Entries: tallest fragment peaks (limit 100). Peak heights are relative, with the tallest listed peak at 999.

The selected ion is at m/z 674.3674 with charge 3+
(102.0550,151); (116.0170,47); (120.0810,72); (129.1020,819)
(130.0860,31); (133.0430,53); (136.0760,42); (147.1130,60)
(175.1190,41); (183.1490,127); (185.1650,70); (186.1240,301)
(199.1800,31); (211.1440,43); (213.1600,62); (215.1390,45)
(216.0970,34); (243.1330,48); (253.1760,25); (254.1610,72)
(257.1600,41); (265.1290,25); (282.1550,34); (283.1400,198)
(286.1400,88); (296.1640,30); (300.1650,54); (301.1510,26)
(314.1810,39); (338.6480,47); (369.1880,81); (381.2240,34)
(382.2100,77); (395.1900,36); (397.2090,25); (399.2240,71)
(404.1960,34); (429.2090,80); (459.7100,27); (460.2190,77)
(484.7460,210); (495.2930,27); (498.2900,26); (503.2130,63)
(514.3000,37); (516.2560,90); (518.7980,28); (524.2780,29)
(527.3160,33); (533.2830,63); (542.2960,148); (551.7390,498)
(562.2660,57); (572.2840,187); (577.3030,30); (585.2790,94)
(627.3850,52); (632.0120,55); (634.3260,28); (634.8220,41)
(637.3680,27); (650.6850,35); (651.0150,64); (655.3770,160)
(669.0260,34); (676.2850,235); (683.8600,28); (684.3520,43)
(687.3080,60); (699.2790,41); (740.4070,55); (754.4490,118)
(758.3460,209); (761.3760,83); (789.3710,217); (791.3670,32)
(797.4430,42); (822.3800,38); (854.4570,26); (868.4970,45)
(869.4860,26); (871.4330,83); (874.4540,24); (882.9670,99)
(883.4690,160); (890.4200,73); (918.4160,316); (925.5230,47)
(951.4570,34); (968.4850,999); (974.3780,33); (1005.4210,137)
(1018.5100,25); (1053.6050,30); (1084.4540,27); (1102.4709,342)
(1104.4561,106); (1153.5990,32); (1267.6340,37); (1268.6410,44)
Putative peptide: AGKGDIIVNGKPIADYFSR (confidence 99%)
Chemical formula: C91H145N25O27
Precursor mass error: +3.1 ppm
Explained intensity: 40%
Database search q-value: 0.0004
Source protein: Small ribosomal subunit protein uS9 (rpsI, Q2SZ68)
Organism: Burkholderia thailandensis
Order not shown by the fragments: G2-K3, G10-K11, Y16-S18
Peaks accounted for: b3-H2O(2+) (120.0810); Imm-Y (136.0760); y1 (175.1190); b3 (257.1600); int(GDI) (286.1400); int(NGK) (300.1650); int(KGD) (301.1510); b4 (314.1810); int(PIAD) (397.2090); int(GDII) (399.2240); b5 (429.2090); y8(2+) (484.7460); a6 (514.3000); b11-NH3(2+) (518.7980); b6-H2O (524.2780); b6 (542.2960); y4 (572.2840); y10(2+) (577.3030); a7 (627.3850); y11(2+) (634.3260); y11(2+) iso1 (634.8220); b7-H2O (637.3680); y18(3+) (650.6850); y18(3+) iso1 (651.0150); b7 (655.3770); y12(2+) (683.8600); y5 (687.3080); y13(2+) (740.4070); b8 (754.4490); y6 (758.3460); y15(2+) (854.4570); b9 (868.4970); y7 (871.4330); y16-NH3(2+) (874.4540); y16(2+) (882.9670); y16(2+) iso1 (883.4690); y8-NH3 (951.4570); y8 (968.4850); b11 (1053.6050); y10 (1153.5990); y11 (1267.6340); y11 iso1 (1268.6410)

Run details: The study's record names Homo sapiens and Burkholderia thailandensis. The protein sample was treated with trypsin for digestion. These spectra were measured on Q Exactive.